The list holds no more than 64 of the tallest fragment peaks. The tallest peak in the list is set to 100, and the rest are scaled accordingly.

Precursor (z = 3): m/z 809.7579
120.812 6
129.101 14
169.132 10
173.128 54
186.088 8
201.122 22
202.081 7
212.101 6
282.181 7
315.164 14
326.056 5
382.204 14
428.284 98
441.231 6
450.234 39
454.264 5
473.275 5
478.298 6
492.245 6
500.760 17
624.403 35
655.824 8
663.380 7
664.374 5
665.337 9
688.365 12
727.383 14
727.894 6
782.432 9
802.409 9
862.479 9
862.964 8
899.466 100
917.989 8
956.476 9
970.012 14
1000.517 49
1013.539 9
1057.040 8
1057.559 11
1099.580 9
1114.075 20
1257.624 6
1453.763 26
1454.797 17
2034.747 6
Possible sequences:
1) SINSSSQAAKPVGTVTPNSQAAGVR (prob. 99%)
Cleavages seen: 13 of 24
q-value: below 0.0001
Protein's organism: Caenorhabditis elegans
Measured neutral mass: 2426.252 Da
Order not shown by the fragments: S1-I2, S6-Q7, A8-K10, P11-V12, G13-T14, S19-Q20, A21-R25
Identified fragments:
ion	m/z
a2	173.128
b2	201.122
int(NS)	202.081
int(PN)	212.101
b3	315.164
y9-18^2	441.231
y9^2	450.234
int(PVGTV)	454.264
y5	473.275
y10-17^2	492.245
y10^2	500.760
b14-18^2	655.824
y7	688.365
y15^2	727.383
y16-18^2	782.432
y8	802.409
y18^2	862.479
y9	899.466
y19-17^2	917.989
b10-18	956.476
y20^2	970.012
y10	1000.517
y21^2	1013.539
y22^2	1057.040
y11	1099.580
y23^2	1114.075
y13	1257.624
y15	1453.763

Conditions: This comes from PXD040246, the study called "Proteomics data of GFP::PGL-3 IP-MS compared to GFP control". The biological source of the sample is Caenorhabditis elegans. Digestion: trypsin. Data were collected with HCD fragmentation on Orbitrap Exploris 480.